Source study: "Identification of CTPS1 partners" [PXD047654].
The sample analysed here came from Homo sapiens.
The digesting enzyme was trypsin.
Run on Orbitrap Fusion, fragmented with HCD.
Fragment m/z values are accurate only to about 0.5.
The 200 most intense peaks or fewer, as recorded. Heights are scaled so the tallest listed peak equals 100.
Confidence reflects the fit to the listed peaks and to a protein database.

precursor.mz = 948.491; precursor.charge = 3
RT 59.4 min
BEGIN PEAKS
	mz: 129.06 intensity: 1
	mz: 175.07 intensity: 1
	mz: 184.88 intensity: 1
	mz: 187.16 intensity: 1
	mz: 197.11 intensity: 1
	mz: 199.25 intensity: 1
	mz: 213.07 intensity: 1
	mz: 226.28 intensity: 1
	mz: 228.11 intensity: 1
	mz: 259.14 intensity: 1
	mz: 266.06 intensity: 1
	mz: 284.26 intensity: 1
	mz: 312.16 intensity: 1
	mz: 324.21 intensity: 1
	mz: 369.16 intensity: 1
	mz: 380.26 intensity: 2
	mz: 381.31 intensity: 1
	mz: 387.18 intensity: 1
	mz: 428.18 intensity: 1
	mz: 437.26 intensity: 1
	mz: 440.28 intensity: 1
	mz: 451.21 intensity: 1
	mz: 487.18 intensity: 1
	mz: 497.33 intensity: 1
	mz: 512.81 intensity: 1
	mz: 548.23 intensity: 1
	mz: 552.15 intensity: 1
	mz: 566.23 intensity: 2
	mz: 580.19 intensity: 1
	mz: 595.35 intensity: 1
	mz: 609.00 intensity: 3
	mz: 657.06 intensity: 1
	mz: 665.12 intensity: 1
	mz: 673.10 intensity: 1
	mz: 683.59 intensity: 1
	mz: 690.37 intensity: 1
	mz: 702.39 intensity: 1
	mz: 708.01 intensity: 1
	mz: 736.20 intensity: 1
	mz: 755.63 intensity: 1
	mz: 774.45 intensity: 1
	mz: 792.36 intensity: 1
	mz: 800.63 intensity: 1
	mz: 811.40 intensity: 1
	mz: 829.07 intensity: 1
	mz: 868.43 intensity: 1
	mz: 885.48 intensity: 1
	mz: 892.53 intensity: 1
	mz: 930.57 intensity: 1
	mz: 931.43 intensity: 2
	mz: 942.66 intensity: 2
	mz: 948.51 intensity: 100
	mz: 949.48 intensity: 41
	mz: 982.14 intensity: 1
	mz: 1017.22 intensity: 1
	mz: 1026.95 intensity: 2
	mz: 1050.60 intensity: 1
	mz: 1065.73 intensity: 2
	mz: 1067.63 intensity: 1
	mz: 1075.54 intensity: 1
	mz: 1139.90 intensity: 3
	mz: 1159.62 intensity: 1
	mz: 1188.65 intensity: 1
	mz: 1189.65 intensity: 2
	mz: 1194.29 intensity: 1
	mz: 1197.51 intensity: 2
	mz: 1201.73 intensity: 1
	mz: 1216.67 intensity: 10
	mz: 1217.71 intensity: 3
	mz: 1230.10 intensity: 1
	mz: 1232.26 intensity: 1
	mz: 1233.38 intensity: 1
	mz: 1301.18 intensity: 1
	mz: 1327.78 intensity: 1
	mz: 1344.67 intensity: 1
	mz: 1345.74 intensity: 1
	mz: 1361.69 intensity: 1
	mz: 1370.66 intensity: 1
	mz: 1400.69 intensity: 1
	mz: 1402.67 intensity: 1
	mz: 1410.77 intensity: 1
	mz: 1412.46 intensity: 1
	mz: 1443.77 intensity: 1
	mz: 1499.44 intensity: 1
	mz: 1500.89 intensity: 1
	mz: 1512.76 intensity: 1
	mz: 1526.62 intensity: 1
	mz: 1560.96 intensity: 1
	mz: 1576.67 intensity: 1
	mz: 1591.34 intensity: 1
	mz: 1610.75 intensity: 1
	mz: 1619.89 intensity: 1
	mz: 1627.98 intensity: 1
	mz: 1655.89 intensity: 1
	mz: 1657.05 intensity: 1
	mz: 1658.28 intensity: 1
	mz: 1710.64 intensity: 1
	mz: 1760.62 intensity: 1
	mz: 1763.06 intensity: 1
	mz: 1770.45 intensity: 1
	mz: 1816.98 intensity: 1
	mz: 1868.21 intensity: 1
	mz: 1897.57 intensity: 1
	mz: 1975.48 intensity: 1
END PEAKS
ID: ELHADPEPSVIPDVKPGASSSLLSQNR (prob. 0.90)
Molecular formula: C122H199N35O43
Monoisotopic mass: 2842.4461 Da
Bonds covered: 12 of 26
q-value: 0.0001
Source protein: Protein PRR14L (PRR14L, Q5THK1)
Organism: Homo sapiens
Observed mass: 2842.451 Da
Order taken from the database: E1-L2, P6-E7, P8-S9, P12-D13, P16-N26
Matched peaks:
mz,ion
175.07,y1
380.26,b3
381.31,b3 isotope
451.21,b4
548.23,b5-H2O
566.23,b5
609.00,y12(2+)
673.10,y13(2+)
774.45,b7-H2O
792.36,b7
942.66,parent-H2O(3+)
1026.95,y20(2+)
1075.54,b10
1139.90,y22(2+)
1188.65,b11
1197.51,y23(2+)
1216.67,y12
1217.71,y12 isotope
1301.18,y25(2+)
1327.78,y13-NH3
1344.67,y13
1400.69,b13
1443.77,y14
1627.98,b15
1655.89,y16
1657.05,y16 isotope
1868.21,y18